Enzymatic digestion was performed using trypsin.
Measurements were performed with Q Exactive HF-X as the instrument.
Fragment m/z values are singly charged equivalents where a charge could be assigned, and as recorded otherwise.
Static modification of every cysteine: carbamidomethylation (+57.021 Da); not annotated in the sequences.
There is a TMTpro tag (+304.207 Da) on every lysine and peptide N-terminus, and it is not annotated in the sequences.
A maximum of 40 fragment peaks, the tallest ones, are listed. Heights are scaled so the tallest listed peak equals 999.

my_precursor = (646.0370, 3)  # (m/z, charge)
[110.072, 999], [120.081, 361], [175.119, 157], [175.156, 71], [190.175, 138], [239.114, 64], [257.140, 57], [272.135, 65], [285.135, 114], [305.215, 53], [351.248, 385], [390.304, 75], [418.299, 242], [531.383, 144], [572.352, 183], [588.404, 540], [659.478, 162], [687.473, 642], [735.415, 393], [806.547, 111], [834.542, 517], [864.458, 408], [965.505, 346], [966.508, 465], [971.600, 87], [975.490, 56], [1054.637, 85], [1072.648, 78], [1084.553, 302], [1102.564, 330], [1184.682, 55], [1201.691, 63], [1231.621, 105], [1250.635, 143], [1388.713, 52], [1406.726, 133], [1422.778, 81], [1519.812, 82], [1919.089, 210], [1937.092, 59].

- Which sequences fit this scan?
    LIGVFHTEYGLLNR, 0.99

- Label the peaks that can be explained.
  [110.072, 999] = immonium H, [120.081, 361] = immonium F, [175.119, 157] = y1, [175.156, 71] = none, [190.175, 138] = none, [239.114, 64] = internal HT, [257.140, 57] = internal FH-CO, [272.135, 65] = y2-NH3, [285.135, 114] = internal FH, [305.215, 53] = intact tag, [351.248, 385] = none, [390.304, 75] = a1, [418.299, 242] = b1, [531.383, 144] = b2, [572.352, 183] = y5, [588.404, 540] = b3, [659.478, 162] = a4, [687.473, 642] = b4, [735.415, 393] = y6, [806.547, 111] = a5, [834.542, 517] = b5, [864.458, 408] = y7, [965.505, 346] = y8, [966.508, 465] = none, [971.600, 87] = b6, [975.490, 56] = none, [1054.637, 85] = b7-H2O, [1072.648, 78] = b7, [1084.553, 302] = y9-H2O, [1102.564, 330] = y9, [1184.682, 55] = none, [1201.691, 63] = b8, [1231.621, 105] = y10-H2O, [1250.635, 143] = none, [1388.713, 52] = none, [1406.726, 133] = none, [1422.778, 81] = none, [1519.812, 82] = none, [1919.089, 210] = none, [1937.092, 59] = none.

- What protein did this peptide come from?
  Protein NipSnap homolog 3A isoform X1 (NIPSNAP3A, A0A9F2QUZ6), residues 225 to 238.